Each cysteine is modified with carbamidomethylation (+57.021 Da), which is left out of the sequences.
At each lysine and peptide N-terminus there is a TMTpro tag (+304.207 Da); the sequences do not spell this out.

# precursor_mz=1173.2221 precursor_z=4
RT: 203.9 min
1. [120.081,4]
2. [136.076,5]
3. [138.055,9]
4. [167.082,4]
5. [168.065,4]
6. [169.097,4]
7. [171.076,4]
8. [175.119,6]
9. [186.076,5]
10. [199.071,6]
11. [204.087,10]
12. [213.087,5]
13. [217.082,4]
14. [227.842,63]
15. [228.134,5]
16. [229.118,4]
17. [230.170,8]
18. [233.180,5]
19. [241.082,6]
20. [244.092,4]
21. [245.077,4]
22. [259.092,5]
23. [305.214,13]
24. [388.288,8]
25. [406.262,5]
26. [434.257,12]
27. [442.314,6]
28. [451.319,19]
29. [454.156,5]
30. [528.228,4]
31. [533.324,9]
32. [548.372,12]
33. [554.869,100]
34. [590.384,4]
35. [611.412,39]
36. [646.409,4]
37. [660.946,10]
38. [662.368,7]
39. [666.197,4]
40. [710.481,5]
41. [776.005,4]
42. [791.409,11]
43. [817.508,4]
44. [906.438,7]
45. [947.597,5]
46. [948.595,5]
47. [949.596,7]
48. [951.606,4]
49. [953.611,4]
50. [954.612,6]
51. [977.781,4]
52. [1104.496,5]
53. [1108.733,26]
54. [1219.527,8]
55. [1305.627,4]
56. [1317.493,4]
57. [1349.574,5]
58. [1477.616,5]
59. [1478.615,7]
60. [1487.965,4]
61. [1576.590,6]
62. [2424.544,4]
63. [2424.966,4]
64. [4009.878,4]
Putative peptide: EVEEDS[Phospho]EDEEM[Oxidation]S[Phospho]EDEEDDS[Phospho]S[Phospho]GEEVVIPQKK (probable)
Theoretical neutral mass: 4688.8761 Da; Precursor error: -3.6 ppm; Explained intensity: 55%; Cleavages seen: 12 of 29; Protein match: Nucleolin (NCL, P19338); Protein positions: 23-52; Neutral mass: 4688.859 Da
Fragment ions: 451.32 [y1+] | 442.31 [y2++] | 1108.73 [y4+] | 554.87 [y4++] | 611.41 [y5++] | 660.95 [y6++] | 710.48 [y7++] | 434.26 [b1+] | 533.32 [b2+] | 662.37 [b3+] | 791.41 [b4+] | 906.44 [b5+] | 1317.49 [b8+] | 1104.50 [b7-H3PO4+] | 1219.53 [b8-H3PO4+] | 1477.62 [b10-H3PO4+] | 406.26 [a1+] | 217.08 [int. ED-CO] | 229.12 [int. VE] | 241.08 [int. EE-H2O] | 245.08 [int. ED] | 259.09 [int. EE] | 305.21 [cleaved tag] | 1478.62 [b10-H3PO4+ isotope]

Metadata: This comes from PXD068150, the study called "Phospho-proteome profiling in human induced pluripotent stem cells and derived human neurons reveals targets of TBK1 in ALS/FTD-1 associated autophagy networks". Sample: Homo sapiens. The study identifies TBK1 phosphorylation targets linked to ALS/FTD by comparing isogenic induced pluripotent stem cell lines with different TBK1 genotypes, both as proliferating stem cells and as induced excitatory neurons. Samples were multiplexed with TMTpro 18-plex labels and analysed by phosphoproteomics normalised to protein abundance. The sample: method: TMTpro 18-plex, Orbitrap HCD MS2. Proteins were digested with trypsin. Ions fragmented via HCD.